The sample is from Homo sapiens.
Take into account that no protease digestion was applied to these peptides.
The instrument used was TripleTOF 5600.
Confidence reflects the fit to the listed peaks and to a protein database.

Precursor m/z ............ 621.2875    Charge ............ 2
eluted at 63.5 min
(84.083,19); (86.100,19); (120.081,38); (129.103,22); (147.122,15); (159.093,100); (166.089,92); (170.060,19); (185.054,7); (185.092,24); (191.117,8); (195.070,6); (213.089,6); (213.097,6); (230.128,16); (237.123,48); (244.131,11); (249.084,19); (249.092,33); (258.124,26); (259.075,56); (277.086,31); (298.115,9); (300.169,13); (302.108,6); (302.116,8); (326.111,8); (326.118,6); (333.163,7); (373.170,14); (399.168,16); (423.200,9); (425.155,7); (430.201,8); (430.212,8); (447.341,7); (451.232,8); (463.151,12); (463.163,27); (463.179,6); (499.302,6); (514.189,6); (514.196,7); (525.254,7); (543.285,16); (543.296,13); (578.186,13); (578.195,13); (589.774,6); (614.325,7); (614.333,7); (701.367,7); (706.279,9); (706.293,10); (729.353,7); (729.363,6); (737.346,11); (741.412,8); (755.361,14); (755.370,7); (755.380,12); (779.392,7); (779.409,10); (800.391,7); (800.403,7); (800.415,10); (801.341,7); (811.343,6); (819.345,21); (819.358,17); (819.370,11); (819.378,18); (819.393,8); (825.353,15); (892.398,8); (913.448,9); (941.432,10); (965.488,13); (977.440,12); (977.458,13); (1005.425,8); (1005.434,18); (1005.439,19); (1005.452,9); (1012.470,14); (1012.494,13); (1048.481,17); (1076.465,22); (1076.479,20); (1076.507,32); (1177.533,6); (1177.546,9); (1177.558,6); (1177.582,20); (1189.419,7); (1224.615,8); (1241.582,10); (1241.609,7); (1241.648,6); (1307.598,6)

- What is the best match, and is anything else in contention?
  M[+15.9949]EWDKIWAF [confident]

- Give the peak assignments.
  m/z 166.089: y1
m/z 237.123: y2
m/z 423.200: y3
m/z 779.409: y6
m/z 965.488: y7
m/z 277.086: b2
m/z 463.163: b3
m/z 578.195: b4
m/z 706.293: b5
m/z 819.370: b6
m/z 1005.452: b7
m/z 1076.479: b8
m/z 1076.507: y8-H2O
m/z 213.089: b2-CH4SO
m/z 259.075: b2-H2O
m/z 399.168: b3-CH4SO
m/z 514.196: b4-CH4SO
m/z 755.370: b6-CH4SO
m/z 1012.494: b8-CH4SO
m/z 249.092: a2
m/z 977.458: a7
m/z 430.212: internal WDK
m/z 499.302: internal KIWA
m/z 543.296: internal WDKI
m/z 120.081: immonium F
m/z 159.093: immonium W

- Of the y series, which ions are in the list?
  y1, y2, y3, y6 and y7.

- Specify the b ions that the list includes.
  b2, b3, b4, b5, b6, b7 and b8.